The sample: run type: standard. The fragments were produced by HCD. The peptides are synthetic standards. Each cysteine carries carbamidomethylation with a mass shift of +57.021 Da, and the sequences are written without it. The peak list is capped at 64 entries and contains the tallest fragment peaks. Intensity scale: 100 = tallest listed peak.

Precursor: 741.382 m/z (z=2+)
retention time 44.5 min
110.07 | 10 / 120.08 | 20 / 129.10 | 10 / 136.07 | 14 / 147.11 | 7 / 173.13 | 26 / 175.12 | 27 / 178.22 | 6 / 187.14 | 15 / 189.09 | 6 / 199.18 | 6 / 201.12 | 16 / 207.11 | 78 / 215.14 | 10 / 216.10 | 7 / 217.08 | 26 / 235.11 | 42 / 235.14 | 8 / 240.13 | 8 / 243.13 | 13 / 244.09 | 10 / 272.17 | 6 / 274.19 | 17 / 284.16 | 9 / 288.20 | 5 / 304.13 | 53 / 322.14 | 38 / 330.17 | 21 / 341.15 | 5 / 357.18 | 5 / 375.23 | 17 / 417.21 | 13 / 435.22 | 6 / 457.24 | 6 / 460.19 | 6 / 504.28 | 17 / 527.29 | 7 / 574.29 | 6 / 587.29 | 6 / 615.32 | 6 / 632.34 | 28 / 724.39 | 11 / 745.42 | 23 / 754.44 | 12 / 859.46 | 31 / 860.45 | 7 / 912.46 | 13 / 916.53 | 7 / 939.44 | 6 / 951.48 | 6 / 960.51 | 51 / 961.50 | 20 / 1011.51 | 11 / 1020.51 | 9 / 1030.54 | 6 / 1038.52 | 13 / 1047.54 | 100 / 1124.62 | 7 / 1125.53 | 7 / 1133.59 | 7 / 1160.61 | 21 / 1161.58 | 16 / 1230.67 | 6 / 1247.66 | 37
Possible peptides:
1) SFSLSTNLQESLR | almost certain, 99%
Molecular formula: C63H104N18O23
Monoisotopic mass: 1480.7522 Da
Intensity explained: 67%
Stretches of unproven order: S1-F2
Peak identities: 120.08 [imm F], 173.13 [internal-SL-CO], 175.12 [y1], 189.09 [internal-ST], 201.12 [internal-SL], 207.11 [a2], 216.10 [internal-TN], 217.08 [internal-ES], 235.11 [b2], 288.20 [y2], 304.13 [b3-H2O], 322.14 [b3], 330.17 [internal-ESL], 375.23 [y3], 417.21 [b4-H2O], 435.22 [b4], 457.24 [internal-TNLQ], 504.28 [y4], 632.34 [y5], 745.42 [y6], 859.46 [y7], 960.51 [y8], 1047.54 [y9], 1160.61 [y10], 1247.66 [y11]